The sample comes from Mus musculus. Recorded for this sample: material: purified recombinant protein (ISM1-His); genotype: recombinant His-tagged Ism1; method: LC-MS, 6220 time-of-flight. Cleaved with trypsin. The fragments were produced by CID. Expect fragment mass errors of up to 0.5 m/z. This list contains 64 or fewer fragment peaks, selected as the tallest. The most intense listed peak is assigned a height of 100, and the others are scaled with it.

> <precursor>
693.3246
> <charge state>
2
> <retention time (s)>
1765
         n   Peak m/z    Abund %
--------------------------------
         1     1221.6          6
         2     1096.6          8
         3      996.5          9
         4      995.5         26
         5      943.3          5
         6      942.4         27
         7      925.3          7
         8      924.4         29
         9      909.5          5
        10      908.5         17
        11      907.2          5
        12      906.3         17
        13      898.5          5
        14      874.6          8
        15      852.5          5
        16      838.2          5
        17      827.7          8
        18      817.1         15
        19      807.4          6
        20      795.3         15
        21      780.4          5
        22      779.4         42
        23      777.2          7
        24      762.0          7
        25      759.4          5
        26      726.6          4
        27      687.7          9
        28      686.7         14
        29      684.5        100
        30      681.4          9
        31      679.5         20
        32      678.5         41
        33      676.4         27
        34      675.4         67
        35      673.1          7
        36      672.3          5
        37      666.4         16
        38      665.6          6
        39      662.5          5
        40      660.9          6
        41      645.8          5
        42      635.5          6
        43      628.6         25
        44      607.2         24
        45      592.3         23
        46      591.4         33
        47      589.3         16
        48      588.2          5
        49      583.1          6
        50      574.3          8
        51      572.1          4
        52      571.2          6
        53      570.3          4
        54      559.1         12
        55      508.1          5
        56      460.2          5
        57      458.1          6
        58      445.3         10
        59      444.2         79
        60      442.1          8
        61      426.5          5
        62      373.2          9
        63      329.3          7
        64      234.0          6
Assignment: SDSTSETSFPLSK
Estimated probability: 99%
Elemental formula: C58H92N14O25
Precursor error: -0.8 ppm
From protein: Isthmin-1 (Ism1, A2ATD1)
Protein positions: 46-58
Organism: Mus musculus
Stretches of unproven order: S1-S3, P10-L11, S12-K13
Labelled peaks: {"y2+": 234.0, "y4+": 444.2, "y5+": 591.4, "y6+": 678.5, "y7+": 779.4, "y8+": 908.5, "y9+": 995.5, "y10+": 1096.6, "b6+": 607.2, "b8+": 795.3, "b9+": 942.4, "y3-H2O+": 329.3, "y5-NH3+": 574.3, "b4-H2O+": 373.2, "b5-H2O+": 460.2, "b6-H2O+": 589.3, "b9-H2O+": 924.4, "b12-H2O+": 1221.6, "prec-H2O++": 684.5, "y4+ isotope": 445.3, "y6+ isotope": 679.5, "y7+ isotope": 780.4, "y8+ isotope": 909.5, "b9-H2O+ isotope": 925.3, "b9+ isotope": 943.3, "y9+ isotope": 996.5}